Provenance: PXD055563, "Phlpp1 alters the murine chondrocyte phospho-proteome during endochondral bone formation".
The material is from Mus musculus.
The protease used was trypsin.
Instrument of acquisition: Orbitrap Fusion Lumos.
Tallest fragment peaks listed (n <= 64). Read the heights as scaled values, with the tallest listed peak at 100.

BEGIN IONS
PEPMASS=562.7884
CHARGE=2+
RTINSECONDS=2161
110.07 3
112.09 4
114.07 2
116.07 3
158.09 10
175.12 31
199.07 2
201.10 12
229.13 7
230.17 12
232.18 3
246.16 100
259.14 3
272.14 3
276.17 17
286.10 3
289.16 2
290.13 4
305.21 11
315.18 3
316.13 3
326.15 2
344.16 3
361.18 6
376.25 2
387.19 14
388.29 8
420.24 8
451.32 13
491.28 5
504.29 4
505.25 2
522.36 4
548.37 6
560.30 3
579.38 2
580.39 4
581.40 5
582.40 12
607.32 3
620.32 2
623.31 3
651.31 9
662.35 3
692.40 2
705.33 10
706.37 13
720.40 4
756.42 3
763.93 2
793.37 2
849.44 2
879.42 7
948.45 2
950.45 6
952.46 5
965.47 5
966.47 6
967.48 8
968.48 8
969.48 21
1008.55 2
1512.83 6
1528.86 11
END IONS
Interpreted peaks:
* 112.09 = imm. R-NH3
* 158.09 = y1-NH3+
* 175.12 = y1+
* 229.13 = y2-NH3+
* 246.16 = y2+
* 305.21 = cleaved tag
* 344.16 = y3-NH3+
* 361.18 = y3+
* 420.24 = b1+
* 491.28 = b2+
* 623.31 = a3+
* 651.31 = b3+
* 705.33 = y6+
* 879.42 = b5+
* 950.45 = b6+
Peptide: [TMTpro]-DAC[Carbamidomethyl]LN[Deamidated]AR
Reliability: high
Modified residues: a TMTpro tag on the N-terminus, carbamidomethylation on C3 and deamidation on N5; Molecular formula: C39[13C]7H78N12[15N]2O16S; Error: +0.5 ppm; Intensity explained: 45%; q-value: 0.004; Taxon: Mus musculus; Precursor neutral mass: 1123.562 Da; Order not fixed by the main ion series: none